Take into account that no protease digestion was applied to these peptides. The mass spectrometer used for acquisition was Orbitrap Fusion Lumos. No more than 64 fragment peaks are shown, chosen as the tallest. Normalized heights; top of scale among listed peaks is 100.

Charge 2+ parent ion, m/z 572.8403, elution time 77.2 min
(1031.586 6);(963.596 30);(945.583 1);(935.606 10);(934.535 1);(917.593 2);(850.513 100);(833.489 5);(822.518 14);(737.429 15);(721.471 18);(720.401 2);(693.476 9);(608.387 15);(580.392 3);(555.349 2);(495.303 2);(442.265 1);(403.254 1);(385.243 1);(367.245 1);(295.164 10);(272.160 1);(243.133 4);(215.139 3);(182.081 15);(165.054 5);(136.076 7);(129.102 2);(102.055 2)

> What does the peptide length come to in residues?
Length: 9 residues.

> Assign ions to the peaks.
182.081 [y(1) +Y], 295.164 [y(2) +L], 934.535 [y(7)], 1031.586 [y(8) +P], 367.245 [b(3) +LPR], 608.387 [b(5) +LQ], 721.471 [b(6) +L], 850.513 [b(7) +E], 963.596 [b(8) +L], 833.489 [b(7)-NH3], 945.583 [b(8)-H2O], 580.392 [a(5)], 693.476 [a(6)], 822.518 [a(7)], 935.606 [a(8)], 215.139 [LE-CO internal], 243.133 [LE internal], 495.303 [PRLQ internal], 737.429 [PRLQLE internal], 102.055 [imm(E)], 136.076 [imm(Y)]

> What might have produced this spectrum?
{"LPRLQLELY": 0.98}

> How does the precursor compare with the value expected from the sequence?
The error is +0.7 ppm relative to the theoretical m/z of 572.8399.

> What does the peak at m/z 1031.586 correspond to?
The ion y(8) accounts for m/z 1031.586: the last 8 residues (PRLQLELY), charge 1+.

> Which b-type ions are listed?
b3, b5, b6, b7 and b8.

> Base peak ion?
m/z 850.513: b(7), the first 7 residues (LPRLQLE), charge 1+.